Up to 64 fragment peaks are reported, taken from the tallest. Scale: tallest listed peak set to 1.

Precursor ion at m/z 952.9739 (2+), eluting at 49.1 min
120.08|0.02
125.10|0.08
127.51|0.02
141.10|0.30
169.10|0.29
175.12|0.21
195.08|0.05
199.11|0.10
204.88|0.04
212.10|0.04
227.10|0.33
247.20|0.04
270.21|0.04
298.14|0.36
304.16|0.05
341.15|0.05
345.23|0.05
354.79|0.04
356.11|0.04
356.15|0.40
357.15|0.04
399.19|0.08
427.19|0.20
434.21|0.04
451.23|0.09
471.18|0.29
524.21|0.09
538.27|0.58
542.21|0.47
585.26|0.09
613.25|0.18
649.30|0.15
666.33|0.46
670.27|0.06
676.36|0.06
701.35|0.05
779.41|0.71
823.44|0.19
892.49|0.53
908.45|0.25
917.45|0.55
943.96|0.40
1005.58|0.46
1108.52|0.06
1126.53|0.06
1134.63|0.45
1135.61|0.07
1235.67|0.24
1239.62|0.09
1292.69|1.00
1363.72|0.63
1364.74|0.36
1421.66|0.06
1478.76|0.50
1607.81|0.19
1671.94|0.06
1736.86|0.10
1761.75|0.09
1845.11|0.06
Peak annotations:
m/z 175.12: y(1) +R
m/z 304.16: y(2) +E
m/z 451.23: y(3) +F
m/z 538.27: y(4) +S
m/z 666.33: y(5) +Q
m/z 779.41: y(6) +L
m/z 892.49: y(7) +L
m/z 1005.58: y(8) +L
m/z 1134.63: y(9) +E
m/z 1235.67: y(10) +T
m/z 1292.69: y(11) +G
m/z 1363.72: y(12) +A
m/z 1478.76: y(13) +N[+0.9840]
m/z 1607.81: y(14) +E
m/z 1736.86: y(15) +E
m/z 917.45: y(16)^2+ +P
m/z 169.10: b(2) +AP
m/z 298.14: b(3) +E
m/z 427.19: b(4) +E
m/z 542.21: b(5) +N[+0.9840]
m/z 613.25: b(6) +A
m/z 670.27: b(7) +G
m/z 1126.53: b(11)
m/z 1239.62: b(12) +L
m/z 434.21: y(3)-17
m/z 649.30: y(5)-17
m/z 908.45: y(16)-18^2+
m/z 524.21: b(5)-18
m/z 1108.52: b(11)-18
m/z 141.10: a(2)
m/z 399.19: a(4)
m/z 585.26: a(6)
m/z 943.96: precursor-18^2+
m/z 199.11: int(PE-28)
m/z 227.10: int(PE)
m/z 356.15: int(PEE)
m/z 471.18: int(PEEN[+0.9840])
m/z 120.08: immonium F
Top hit: APEEN[+0.9840]AGTELLLQSFER
Confidence: secure, 99%
Mods: deamidation on N5 | Monoisotopic mass: 1903.9163 Da | Precursor error: +8.9 ppm | Matched intensity: 88% | Backbone bonds with an ion: 16 of 16 | Protein: Protein-lysine N-methyltransferase EEF2KMT (EEF2KMT, Q96G04) | Residues: 2-18 | Stretches of unproven order: none

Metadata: Sample: Homo sapiens. Protease for the digest: trypsin. Peptides were fragmented with HCD.